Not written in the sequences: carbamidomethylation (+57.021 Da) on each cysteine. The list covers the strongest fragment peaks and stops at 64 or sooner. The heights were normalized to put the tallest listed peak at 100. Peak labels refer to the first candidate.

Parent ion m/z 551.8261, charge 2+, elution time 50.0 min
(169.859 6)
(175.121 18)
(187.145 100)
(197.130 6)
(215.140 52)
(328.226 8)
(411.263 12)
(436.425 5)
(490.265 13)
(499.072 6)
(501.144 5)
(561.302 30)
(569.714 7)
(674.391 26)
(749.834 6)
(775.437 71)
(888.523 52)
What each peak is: 175.12 is y1 +R | 490.27 is y4 +SLD | 561.30 is y5 +A | 674.39 is y6 +L | 775.44 is y7 +T | 888.52 is y8 +I | 215.14 is b2 +TL | 328.23 is b3 +I | 197.13 is b2-H2O | 411.26 is b4-H2O | 187.15 is a2
Candidate sequences:
- TLITLASLDR: 99%
Mods: none
Theoretical neutral mass: 1101.6394 Da
Mass error: -1.6 ppm
Share of listed intensity explained: 92%
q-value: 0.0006
From protein: Conserved oligomeric Golgi complex subunit 2 (LOC113498660, A0A7E5W2Q7)
Position in protein: 223-232

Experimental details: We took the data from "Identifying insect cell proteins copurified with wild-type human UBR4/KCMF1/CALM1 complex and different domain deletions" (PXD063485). The specimen is from Trichoplusia ni. Sample details: strain: High Five cells; material: purified recombinant human UBR4/KCMF1/CALM1 complex with copurified insect proteins; extract: HisTrap affinity and size-exclusion purification. Protein digestion was performed with trypsin. Acquisition: HCD on Orbitrap Exploris 480.